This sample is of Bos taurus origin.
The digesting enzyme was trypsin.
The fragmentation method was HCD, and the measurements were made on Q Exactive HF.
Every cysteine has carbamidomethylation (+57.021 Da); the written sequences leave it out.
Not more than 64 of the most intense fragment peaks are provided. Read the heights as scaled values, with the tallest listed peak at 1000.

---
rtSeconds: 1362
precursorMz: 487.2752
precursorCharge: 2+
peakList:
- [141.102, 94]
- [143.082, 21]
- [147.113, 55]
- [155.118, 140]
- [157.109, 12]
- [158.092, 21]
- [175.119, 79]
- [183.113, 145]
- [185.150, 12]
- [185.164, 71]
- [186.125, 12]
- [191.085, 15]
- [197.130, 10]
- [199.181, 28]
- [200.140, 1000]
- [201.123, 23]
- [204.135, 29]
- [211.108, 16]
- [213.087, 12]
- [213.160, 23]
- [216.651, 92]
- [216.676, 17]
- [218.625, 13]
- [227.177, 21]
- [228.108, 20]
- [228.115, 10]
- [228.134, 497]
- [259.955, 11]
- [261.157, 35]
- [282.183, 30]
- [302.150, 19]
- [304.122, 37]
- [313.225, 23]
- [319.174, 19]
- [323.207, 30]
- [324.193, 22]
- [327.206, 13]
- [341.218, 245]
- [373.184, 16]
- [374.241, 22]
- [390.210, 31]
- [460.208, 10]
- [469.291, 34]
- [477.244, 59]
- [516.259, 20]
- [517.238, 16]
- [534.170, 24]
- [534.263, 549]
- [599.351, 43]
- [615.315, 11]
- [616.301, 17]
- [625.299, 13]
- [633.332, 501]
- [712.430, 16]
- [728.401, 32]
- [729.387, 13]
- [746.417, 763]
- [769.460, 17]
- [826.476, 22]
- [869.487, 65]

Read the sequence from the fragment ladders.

Precursor m/z 487.2752 at 2+ works out to 972.536 Da neutral mass.

The y series goes from the C-terminus, and its starting value is water plus a proton (19.018):
y1 175.119: +156.101 = R
y3 319.174: +144.055 = possibly G + S (order not shown)
y4 390.210: +71.036 = A
y5 477.244: +87.034 = S
y6 534.263: +57.019 = G
y7 633.332: +99.069 = V
y8 746.417: +113.085 = L/I
Last y -> MH+ (whole peptide): 227.13 = possibly A + R, or L/I + N, or Q + V (order not shown)

In the b series, reading runs from the N-terminus and begins at a proton (1.007):
b2 228.134: +227.127 = possibly A + R, or L/I + N, or Q + V (order not shown)
b3 341.218: +113.084 = L/I

Combined: [gap 227.127]LVGSA[gap 144.055]R. These steps give only the mass of each gap. Each L may be isoleucine.

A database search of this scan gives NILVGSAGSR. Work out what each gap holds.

Gap 227.127 -> NI (227.127)
Gap 144.055 -> GS (144.053)
Whole peptide: calculated 972.535 Da, measured 972.536.

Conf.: very high
Annotated peaks: y1-H2O = 157.109; y1-NH3 = 158.092; y1 = 175.119; LV-CO internal = 185.164; IL-CO internal = 199.181; a2 = 200.140; b2-NH3 = 211.108; LV internal = 213.160; IL internal = 227.177; b2 = 228.134; y3-NH3 = 302.150; a3 = 313.225; y3 = 319.174; b3-H2O = 323.207; b3-NH3 = 324.193; b3 = 341.218; y4-NH3 = 373.184; y4 = 390.210; y5 = 477.244; y6-NH3 = 517.238; y6 = 534.263; y7-H2O = 615.315; y7-NH3 = 616.301; y7 = 633.332; y8-H2O = 728.401; y8-NH3 = 729.387; y8 = 746.417